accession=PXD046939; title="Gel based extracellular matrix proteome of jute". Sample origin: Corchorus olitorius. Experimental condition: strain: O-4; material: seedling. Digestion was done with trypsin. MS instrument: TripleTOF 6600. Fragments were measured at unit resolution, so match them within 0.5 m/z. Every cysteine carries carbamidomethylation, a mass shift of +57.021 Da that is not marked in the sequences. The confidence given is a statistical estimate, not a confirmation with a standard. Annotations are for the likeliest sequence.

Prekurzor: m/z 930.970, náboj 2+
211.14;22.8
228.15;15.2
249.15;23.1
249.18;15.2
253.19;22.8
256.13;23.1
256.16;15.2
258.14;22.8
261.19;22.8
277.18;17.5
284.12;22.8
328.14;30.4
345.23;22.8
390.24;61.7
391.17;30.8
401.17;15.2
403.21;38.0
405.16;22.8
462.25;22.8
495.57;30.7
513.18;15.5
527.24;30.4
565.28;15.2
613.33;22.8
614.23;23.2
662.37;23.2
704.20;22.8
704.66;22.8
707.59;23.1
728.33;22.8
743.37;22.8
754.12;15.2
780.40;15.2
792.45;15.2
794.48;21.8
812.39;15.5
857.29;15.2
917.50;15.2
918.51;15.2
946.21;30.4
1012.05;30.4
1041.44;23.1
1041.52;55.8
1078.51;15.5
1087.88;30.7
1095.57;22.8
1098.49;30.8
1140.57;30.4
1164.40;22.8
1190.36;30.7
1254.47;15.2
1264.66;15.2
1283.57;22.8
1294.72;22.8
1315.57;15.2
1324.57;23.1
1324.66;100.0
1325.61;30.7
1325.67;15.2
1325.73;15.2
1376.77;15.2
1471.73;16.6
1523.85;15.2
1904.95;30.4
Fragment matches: 403.21 y3 | 780.40 y6 | 1041.52 y8 | 614.23 y9^2+ | 1324.66 y10 | 1471.73 y11 | 277.18 b2 | 390.24 b3 | 249.15 a2 | 792.45 a6 | 1325.61 y10 M+1
Best candidate: YIIFPWFNEFTVER
Match confidence: 99%
Runners-up: nothing close
Calculated mass: 1859.9247 Da
Matched intensity: 26%
Source protein: tyrosine--tRNA ligase (COLO4_31141, A0A1R3H5E7)
Residues: 304-317
Organism: Corchorus olitorius
Order not fixed by the main ion series: Y1-I2, F7-N8, E9-T11, V12-R14